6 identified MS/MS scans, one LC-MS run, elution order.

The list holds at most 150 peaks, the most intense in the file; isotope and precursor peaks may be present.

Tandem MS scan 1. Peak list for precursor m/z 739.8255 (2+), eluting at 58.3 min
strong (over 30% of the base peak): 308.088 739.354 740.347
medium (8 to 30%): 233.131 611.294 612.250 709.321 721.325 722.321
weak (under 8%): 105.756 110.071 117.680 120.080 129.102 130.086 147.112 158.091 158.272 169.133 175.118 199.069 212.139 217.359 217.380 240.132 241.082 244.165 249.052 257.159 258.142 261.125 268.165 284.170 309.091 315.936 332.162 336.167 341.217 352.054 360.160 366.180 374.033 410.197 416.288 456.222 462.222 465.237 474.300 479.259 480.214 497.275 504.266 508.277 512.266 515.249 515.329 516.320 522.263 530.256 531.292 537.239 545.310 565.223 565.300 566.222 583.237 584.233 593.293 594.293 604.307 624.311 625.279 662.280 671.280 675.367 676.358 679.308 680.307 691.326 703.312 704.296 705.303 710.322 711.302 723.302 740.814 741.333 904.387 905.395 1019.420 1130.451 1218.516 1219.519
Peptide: M[Oxidation]IAQDNQEEEQK
ID confidence: 90%
Not ruled out: n/a
Theoretical neutral mass: 1477.6355 Da; Cleavages seen: 5 of 11; Species: Danio rerio
What each peak is:
- y1-H2O, 129.102
- y1-NH3, 130.086
- y1, 147.112
- a2, 233.131
- y2-H2O, 257.159
- y2-NH3, 258.142
- b2, 261.125
- b3-CH4SO, 268.165
- b3, 332.162
- y4-H2O, 515.249
- b6-H2O, 671.280
- y7, 904.387
- y7 13C, 905.395
- y8, 1019.420
- y9-NH3, 1130.451
- y10, 1218.516
- y10 13C, 1219.519

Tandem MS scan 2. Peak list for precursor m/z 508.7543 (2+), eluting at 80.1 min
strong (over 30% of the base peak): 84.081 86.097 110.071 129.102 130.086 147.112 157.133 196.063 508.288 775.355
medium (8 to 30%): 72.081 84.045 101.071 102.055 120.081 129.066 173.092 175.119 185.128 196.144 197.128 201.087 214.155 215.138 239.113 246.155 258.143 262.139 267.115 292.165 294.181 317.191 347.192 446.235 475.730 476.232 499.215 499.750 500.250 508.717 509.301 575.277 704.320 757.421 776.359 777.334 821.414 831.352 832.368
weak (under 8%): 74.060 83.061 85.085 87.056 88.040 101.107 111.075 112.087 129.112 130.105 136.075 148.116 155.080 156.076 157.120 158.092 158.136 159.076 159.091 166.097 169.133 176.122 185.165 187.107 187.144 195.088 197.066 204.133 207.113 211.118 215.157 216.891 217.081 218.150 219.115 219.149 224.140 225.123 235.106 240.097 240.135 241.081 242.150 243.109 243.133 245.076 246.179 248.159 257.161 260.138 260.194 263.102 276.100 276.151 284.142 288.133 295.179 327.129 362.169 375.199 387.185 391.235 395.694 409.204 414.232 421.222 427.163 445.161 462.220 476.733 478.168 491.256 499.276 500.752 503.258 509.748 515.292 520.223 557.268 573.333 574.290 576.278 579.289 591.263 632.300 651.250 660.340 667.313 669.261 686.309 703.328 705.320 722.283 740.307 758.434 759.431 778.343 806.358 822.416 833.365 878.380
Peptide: QIAEEEAAR
ID confidence: 99%
Not ruled out: n/a
Theoretical neutral mass: 1015.4934 Da; Cleavages seen: 7 of 8; Species: Danio rerio
What each peak is:
- immonium E-H2O, 84.045
- immonium L/I, 86.097
- a1, 101.071
- immonium E, 102.055
- immonium R-NH3, 112.087
- immonium R, 129.112
- y1-NH3, 158.092
- y1, 175.119
- y1 13C, 176.122
- a2, 214.155
- a2 13C, 215.157
- b2-H2O, 224.140
- b2-NH3, 225.123
- b2, 242.150
- y2, 246.155
- b3-H2O, 295.179
- y3, 317.191
- y4, 446.235
- parent-H2O(2+), 499.750
- parent-H2O(2+) 13C, 500.250
- parent-H2O(2+) 13C2, 500.752
- y5-H2O, 557.268
- y5, 575.277
- y5 13C, 576.278
- y6-H2O, 686.309
- y6, 704.320
- y6 13C, 705.320
- y7, 775.355
- y7 13C, 776.359
Likely also present: HTWEDAEK/2 at m/z 508.23, with y1 147.112, b2 239.113, y3 347.192, y4 462.220, y5 591.263, b5 669.261

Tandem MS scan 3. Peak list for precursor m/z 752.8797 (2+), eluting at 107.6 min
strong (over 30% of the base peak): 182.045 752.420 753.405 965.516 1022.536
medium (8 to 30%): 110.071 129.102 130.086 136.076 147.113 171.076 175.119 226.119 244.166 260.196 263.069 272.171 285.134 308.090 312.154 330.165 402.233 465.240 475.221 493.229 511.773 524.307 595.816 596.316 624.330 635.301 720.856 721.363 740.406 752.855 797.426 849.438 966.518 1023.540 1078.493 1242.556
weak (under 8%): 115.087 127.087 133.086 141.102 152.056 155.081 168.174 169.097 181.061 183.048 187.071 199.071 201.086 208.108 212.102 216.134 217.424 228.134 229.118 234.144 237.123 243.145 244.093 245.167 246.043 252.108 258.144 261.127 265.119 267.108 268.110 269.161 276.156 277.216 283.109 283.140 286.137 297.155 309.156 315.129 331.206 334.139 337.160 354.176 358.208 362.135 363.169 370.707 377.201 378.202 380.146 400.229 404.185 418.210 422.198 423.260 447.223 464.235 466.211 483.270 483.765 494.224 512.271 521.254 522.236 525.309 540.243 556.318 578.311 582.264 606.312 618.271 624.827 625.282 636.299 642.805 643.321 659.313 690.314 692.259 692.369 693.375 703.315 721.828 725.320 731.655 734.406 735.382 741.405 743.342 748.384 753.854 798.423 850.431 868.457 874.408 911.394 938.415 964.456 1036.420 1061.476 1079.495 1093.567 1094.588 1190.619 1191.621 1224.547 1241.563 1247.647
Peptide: GEAGPAGPAGPSGPAGVR
ID confidence: 99%
Not ruled out: n/a
Theoretical neutral mass: 1503.7430 Da; Cleavages seen: 12 of 17; Species: Danio rerio
What each peak is:
- y1, 175.119
- b2, 187.071
- internal-AGP, 226.119
- internal-AGV, 228.134
- internal-GPAG, 283.140
- internal-AGPA, 297.155
- b4, 315.129
- y3, 331.206
- y12(2+), 511.773
- y12(2+) 13C, 512.271
- b7-H2O, 522.236
- b7, 540.243
- y6, 556.318
- y14(2+), 595.816
- y14(2+) 13C, 596.316
- y15(2+), 624.330
- y15(2+) 13C, 624.827
- b9-H2O, 690.314
- y8, 740.406
- y8 13C, 741.405
- y9, 797.426
- y9 13C, 798.423
- y10, 868.457
- y11, 965.516
- y11 13C, 966.518
- y12, 1022.536
- y12 13C, 1023.540
- y13, 1093.567
- y14, 1190.619
- y14 13C, 1191.621
- y15, 1247.647

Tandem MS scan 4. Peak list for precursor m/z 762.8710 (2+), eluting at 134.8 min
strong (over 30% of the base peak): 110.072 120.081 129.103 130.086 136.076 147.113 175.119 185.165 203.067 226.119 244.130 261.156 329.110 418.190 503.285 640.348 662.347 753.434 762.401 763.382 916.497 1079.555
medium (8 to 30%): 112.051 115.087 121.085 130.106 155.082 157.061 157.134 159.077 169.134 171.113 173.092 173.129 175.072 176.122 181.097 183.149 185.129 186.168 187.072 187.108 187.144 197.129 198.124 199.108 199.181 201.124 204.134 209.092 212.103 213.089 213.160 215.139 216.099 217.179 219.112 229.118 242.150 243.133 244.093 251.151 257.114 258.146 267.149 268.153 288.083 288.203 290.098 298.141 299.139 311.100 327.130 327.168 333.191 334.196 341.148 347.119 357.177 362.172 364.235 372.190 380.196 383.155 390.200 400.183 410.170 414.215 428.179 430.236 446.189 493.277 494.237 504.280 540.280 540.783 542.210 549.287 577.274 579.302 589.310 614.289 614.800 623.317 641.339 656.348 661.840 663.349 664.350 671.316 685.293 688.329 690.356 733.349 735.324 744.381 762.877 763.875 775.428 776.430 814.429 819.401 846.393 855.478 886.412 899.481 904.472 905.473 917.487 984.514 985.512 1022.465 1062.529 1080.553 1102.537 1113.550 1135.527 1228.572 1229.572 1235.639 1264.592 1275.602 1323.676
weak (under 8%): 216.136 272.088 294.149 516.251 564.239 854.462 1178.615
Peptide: SDSGVYYLHLENK
ID confidence: 99%
Not ruled out: n/a
Theoretical neutral mass: 1523.7256 Da; Cleavages seen: 11 of 12; Species: Danio rerio
What each peak is:
- immonium H, 110.072
- y1-H2O, 129.103
- y1-NH3, 130.086
- y1-H2O 13C, 130.106
- immonium Y, 136.076
- y1, 147.113
- a2, 175.072
- b2, 203.067
- y2-NH3, 244.130
- y2, 261.156
- b3-H2O, 272.088
- b3, 290.098
- b4-H2O, 329.110
- b4, 347.119
- internal-LEN, 357.177
- internal-LHL, 364.235
- y3-H2O, 372.190
- internal-HLE, 380.196
- y3, 390.200
- internal-YLH, 414.215
- b5-H2O, 428.179
- b5, 446.189
- internal-LHLE, 493.277
- internal-HLEN, 494.237
- y4, 503.285
- y8(2+), 540.280
- y8(2+) 13C, 540.783
- internal-YYLH, 577.274
- y5-NH3, 623.317
- y5, 640.348
- y11(2+), 661.840
- y6, 753.434
- parent(2+), 762.877
- y7-NH3, 899.481
- y7, 916.497
- b9, 1022.465
- y8-NH3, 1062.529
- y8, 1079.555
- y8 13C, 1080.553
- b10, 1135.527
- y9, 1178.615
- y10, 1235.639
- b11, 1264.592

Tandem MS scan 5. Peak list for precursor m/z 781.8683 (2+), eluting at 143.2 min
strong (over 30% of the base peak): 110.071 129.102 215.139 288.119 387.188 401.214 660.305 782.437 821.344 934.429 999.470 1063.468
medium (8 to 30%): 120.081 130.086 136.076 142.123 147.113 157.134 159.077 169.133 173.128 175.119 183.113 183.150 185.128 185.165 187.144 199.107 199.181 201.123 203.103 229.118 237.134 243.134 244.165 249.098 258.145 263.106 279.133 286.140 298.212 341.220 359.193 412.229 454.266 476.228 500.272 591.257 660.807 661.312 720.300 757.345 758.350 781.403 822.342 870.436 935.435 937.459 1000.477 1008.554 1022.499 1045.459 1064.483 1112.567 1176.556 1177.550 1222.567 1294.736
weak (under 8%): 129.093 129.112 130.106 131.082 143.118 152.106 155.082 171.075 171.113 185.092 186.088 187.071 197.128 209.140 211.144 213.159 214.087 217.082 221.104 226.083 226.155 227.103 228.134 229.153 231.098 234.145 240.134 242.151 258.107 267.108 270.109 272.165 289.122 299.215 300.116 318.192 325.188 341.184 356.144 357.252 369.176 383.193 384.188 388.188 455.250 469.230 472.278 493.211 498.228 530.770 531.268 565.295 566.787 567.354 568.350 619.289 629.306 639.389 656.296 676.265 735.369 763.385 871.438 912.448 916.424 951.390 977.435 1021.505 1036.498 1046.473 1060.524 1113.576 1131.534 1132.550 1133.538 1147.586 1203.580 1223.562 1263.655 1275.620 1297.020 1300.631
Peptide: KEELSPTEM[Oxidation]EPEK
ID confidence: 90%
Not ruled out: n/a
Theoretical neutral mass: 1561.7182 Da; Cleavages seen: 4 of 12; Species: Danio rerio
What each peak is:
- y1-H2O, 129.102
- y1-NH3, 130.086
- y1-H2O 13C, 130.106
- y1, 147.113
- b2-H2O, 240.134
- b2, 258.145
- a3, 359.193
- b3-H2O, 369.176
- b3, 387.188
- b3 13C, 388.188
- a4, 472.278
- b4, 500.272
- y9-CH4SO, 999.470
- y9-CH4SO 13C, 1000.477
- y9-H2O, 1045.459
- y9, 1063.468
- y10, 1176.556
- y10 13C, 1177.550

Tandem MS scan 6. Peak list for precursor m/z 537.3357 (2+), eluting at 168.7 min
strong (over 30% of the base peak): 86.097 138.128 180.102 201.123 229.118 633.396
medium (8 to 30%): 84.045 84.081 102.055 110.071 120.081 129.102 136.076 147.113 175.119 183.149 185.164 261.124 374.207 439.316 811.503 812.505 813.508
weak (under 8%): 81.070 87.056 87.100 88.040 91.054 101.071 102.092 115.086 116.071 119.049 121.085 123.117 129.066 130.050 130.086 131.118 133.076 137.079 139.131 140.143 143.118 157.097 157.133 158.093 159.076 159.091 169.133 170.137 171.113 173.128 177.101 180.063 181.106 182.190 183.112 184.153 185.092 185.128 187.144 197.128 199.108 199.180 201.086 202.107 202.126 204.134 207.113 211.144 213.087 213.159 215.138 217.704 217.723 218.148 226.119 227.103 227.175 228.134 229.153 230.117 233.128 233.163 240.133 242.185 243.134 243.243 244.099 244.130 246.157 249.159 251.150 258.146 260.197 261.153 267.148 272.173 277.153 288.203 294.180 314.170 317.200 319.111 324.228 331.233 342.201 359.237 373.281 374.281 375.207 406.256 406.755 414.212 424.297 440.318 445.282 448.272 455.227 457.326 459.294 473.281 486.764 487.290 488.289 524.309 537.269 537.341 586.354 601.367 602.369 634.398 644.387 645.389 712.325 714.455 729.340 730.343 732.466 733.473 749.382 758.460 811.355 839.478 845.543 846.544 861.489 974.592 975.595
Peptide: VELVPYLLK
ID confidence: 99%
Not ruled out: n/a
Theoretical neutral mass: 1072.6532 Da; Cleavages seen: 7 of 8; Species: Danio rerio
What each peak is:
- immonium E-H2O, 84.045
- immonium K-NH3, 84.081
- immonium L/I, 86.097
- immonium L/I 13C, 87.100
- immonium E, 102.055
- y1-H2O, 129.102
- y1-NH3, 130.086
- immonium Y, 136.076
- immonium Y 13C, 137.079
- y1, 147.113
- a2, 201.123
- a2 13C, 202.126
- b2, 229.118
- y2-H2O, 242.185
- y2, 260.197
- y5(2+), 317.200
- b3, 342.201
- y3, 373.281
- internal-PYL, 374.207
- y3 13C, 374.281
- internal-PYL 13C, 375.207
- internal-PYLL, 487.290
- internal-PYLL 13C, 488.289
- y5, 633.396
- y5 13C, 634.398
- y6, 732.466
- y6 13C, 733.473
- y7, 845.543
- y7 13C, 846.544
- y8, 974.592
- y8 13C, 975.595

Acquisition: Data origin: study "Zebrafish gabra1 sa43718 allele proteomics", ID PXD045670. Organism: Danio rerio. Sample details: material: whole brain homogenate. Proteolysis was carried out with trypsin. Run on Q Exactive.